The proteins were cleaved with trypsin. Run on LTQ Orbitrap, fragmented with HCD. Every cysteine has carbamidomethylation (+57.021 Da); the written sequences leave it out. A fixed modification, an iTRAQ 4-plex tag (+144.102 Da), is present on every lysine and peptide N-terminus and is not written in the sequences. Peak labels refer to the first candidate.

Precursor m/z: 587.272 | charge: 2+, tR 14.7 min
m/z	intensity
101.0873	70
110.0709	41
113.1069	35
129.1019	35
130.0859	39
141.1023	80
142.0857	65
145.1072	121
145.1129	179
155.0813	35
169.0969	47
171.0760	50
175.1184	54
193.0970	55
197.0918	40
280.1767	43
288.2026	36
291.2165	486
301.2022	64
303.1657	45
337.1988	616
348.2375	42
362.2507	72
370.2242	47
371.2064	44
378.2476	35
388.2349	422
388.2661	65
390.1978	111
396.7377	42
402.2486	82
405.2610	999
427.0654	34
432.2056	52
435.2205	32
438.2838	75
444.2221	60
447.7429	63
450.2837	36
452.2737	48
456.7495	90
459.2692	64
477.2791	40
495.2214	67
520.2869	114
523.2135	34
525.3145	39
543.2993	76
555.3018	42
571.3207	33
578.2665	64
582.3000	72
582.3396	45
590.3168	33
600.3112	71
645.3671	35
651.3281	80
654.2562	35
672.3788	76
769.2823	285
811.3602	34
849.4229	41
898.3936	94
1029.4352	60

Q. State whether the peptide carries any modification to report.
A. No modifications to list.

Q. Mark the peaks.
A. 291.2165 is y(1); 405.2610 is y(2); 520.2869 is y(3); 651.3281 is y(4); 811.3602 is y(5); 898.3936 is y(6); 523.2135 is b(3); 654.2562 is b(4); 769.2823 is b(5); 388.2349 is y(2)-NH3; 495.2214 is a(3); 578.2665 is precursor-H2O 2+

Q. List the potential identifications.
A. MSCMDNK (almost certain)